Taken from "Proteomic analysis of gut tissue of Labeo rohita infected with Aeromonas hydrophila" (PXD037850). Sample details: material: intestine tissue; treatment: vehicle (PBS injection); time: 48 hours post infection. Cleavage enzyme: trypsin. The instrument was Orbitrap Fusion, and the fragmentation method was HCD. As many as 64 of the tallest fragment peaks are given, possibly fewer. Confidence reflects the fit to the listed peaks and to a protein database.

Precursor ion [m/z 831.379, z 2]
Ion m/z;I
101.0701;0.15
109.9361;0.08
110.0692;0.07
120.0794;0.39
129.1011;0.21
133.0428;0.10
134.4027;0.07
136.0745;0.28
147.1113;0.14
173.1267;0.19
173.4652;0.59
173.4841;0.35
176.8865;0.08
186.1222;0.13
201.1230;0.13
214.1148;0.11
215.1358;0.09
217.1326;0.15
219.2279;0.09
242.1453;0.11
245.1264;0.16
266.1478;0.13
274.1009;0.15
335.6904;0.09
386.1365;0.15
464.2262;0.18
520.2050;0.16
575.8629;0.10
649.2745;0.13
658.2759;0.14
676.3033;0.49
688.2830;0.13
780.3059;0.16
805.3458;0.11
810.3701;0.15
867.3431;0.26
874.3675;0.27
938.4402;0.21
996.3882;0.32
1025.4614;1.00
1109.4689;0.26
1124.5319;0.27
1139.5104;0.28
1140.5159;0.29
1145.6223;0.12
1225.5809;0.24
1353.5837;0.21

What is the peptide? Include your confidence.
{"DGTYTVSYVPDMTGR": "99%"}

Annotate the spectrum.
y9 at 1025.4614 | y6 at 676.3033 | imm Y at 136.0745 | y10 at 1124.5319 | y11 at 1225.5809 | y8 at 938.4402 | y4 at 464.2262 | b5-H2O at 520.2050 | b3 at 274.1009

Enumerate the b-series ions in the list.
b3.

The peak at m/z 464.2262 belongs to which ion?
m/z 464.2262: y4, the last 4 residues (MTGR), charge 1+.

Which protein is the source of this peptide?
Filamin-C-like isoform X1 (ROHU_008769, A0A498MEP5), residues 2119 to 2133; it is shared, with other genes numbering 3.